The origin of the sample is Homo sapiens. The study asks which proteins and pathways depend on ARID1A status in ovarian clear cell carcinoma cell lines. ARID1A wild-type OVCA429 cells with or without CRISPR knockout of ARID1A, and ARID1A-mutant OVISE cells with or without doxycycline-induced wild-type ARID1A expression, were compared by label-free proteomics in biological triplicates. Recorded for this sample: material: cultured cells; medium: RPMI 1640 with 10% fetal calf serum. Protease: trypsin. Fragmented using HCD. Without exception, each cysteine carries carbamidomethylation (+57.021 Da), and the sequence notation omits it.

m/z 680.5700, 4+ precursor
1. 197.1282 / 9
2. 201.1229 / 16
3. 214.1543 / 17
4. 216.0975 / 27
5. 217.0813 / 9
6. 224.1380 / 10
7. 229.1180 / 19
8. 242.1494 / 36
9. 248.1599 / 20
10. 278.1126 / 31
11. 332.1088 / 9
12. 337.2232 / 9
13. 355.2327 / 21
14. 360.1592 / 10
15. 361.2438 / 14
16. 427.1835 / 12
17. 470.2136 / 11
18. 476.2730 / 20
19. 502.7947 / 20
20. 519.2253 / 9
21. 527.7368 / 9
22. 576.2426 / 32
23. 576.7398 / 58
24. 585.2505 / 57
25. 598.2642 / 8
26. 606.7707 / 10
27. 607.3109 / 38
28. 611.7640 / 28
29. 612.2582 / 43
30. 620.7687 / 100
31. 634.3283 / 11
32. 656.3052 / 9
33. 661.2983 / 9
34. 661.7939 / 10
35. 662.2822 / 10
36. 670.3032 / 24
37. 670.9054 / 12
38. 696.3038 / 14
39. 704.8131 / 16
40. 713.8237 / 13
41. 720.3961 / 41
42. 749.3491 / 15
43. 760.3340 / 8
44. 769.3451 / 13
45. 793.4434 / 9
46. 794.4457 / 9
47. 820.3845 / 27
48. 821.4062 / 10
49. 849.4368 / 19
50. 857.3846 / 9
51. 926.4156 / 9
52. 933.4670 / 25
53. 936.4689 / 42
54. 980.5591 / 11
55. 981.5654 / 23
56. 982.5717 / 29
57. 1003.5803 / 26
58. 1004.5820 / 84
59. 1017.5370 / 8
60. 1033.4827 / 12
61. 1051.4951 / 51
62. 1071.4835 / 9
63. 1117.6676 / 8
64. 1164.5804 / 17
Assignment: QYSHHSSVQDAVSQ[Deamidated]LDSELMDITK
Confidence: 65%
Other contenders: QYSHHSSVQDAVSQLDSELMDITK picked at isotope +1 (confidence 30%)
Fragment annotation for the first candidate:
* 201.1229 = int LD-CO
* 217.0813 = int SQ[Deamidated]
* 229.1180 = int LD
* 248.1599 = y2
* 332.1088 = int DSE
* 360.1592 = int LMD
* 361.2438 = y3
* 476.2730 = y4
* 519.2253 = b14+++
* 527.7368 = b9++
* 576.2426 = b10-H2O++
* 576.7398 = b10-NH3++
* 585.2505 = b10++
* 607.3109 = y5
* 611.7640 = b11-H2O++
* 612.2582 = b11-NH3++
* 620.7687 = b11++
* 661.2983 = b12-H2O++
* 661.7939 = b12-NH3++
* 670.3032 = b12++
* 704.8131 = b13-H2O++
* 713.8237 = b13++
* 720.3961 = y6
* 849.4368 = y7
* 926.4156 = b8
* 936.4689 = y8
* 1033.4827 = y9-H2O
* 1051.4951 = y9
* 1164.5804 = y10